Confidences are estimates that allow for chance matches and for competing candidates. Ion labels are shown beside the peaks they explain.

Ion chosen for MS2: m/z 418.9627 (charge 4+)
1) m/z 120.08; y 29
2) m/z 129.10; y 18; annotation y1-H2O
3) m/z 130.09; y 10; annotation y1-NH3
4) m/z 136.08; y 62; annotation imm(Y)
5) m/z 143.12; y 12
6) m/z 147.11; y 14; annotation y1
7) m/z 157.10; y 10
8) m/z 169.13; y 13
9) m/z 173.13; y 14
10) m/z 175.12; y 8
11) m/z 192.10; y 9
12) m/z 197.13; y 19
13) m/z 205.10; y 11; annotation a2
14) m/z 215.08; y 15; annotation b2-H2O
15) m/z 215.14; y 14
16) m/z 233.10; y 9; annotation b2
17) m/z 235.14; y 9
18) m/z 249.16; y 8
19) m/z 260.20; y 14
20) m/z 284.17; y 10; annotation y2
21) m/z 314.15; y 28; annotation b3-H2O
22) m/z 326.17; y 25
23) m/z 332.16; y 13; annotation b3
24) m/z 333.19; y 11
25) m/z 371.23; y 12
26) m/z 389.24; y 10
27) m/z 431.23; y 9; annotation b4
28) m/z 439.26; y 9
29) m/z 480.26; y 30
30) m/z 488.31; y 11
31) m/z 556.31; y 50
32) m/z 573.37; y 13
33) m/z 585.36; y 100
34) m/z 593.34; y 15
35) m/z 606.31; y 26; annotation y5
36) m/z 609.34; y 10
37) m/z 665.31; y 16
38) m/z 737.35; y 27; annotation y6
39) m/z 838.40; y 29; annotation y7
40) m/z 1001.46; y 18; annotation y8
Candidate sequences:
* MTVVQLYTMGQHHK [almost certain]
Modifications: none
Formula: C73H117N21O20S2
Theoretical neutral mass: 1671.8225 Da
Mass error: -0.5 ppm
Intensity explained: 39%
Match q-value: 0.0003
Species: Nematostella vectensis
Order not fixed by the main ion series: M1-T2, Q5-L6, G10-H12

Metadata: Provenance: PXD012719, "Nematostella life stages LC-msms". Sample: Nematostella vectensis. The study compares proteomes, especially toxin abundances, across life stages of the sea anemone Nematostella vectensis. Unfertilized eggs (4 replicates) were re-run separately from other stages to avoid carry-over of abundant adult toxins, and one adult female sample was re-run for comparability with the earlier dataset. The digestion used trypsin. Which instrument? Q Exactive. Where isotope peaks gave a fragment's charge, it was converted to its singly charged m/z.